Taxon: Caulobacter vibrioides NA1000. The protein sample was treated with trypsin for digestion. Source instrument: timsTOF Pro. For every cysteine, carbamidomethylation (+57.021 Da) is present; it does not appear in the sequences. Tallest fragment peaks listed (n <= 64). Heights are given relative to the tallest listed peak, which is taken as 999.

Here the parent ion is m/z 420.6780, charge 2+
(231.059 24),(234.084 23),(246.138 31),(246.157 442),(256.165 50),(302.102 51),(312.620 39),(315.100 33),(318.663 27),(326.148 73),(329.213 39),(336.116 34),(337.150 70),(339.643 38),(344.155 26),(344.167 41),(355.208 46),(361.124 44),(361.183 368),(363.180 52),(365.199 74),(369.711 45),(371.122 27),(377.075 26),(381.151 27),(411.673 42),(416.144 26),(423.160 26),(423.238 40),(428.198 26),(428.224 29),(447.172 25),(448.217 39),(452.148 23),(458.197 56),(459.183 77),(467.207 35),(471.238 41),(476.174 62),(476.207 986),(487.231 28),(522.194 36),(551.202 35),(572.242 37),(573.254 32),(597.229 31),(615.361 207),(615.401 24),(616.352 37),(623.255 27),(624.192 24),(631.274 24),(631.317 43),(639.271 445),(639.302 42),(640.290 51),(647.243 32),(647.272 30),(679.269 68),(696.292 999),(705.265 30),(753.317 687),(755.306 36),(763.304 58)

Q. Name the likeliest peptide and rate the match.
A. SGGYDDAR
Confidence in the match: secure
Alternative assignments: none found

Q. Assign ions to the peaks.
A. internal DD at 231.059; y2 at 246.157; y6-H2O^2 at 339.643; y3-NH3 at 344.155; y3 at 361.183; prec-H2O^2 at 411.673; y4-H2O at 458.197; y4-NH3 at 459.183; y4 at 476.207; y5 at 639.271; y6-NH3 at 679.269; y6 at 696.292; y7 at 753.317